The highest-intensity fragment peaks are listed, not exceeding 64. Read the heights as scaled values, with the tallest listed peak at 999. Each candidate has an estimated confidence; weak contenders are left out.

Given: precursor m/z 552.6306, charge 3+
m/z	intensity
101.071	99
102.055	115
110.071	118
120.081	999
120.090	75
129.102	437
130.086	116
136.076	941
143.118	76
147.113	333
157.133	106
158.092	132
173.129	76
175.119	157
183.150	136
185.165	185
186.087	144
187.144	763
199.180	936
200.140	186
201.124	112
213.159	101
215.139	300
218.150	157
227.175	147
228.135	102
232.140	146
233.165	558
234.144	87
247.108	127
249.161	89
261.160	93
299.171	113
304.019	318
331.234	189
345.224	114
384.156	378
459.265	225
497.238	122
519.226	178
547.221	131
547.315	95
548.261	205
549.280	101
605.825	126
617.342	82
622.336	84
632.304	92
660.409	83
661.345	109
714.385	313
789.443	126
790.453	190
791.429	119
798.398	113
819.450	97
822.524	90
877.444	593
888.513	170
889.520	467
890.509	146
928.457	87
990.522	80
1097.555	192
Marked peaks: imm(E) 102.06; imm(H) 110.07; imm(F) 120.08; y1-H2O 129.10; y1-NH3 130.09; y1 147.11; a2 233.17; y2 234.14; b2 261.16; INA internal 299.17; y6 548.26; y11^2 549.28; y12^2 605.83; y7 661.35; y8 798.40; y11 1097.56
Proposed peptides:
1. FINALGIEHIGEGASK (confidence 99%)
PTMs: none; Molecular formula: C74H118N20O23; Mass error: +1.3 ppm; Bonds covered: 8 of 15; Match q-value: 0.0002; Precursor neutral mass: 1654.870 Da; Residues the ladder does not order: F1-I2, N3-A4, G6-E8, G11-A14

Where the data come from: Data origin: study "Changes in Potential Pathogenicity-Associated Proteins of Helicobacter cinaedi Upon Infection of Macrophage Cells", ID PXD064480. Organism of origin: Helicobacter cinaedi CCUG 18818 = ATCC BAA-847. Recorded for this sample: strain: ATCC BAA-847. Enzyme used for proteolysis: trypsin. Acquisition was done on Q Exactive HF.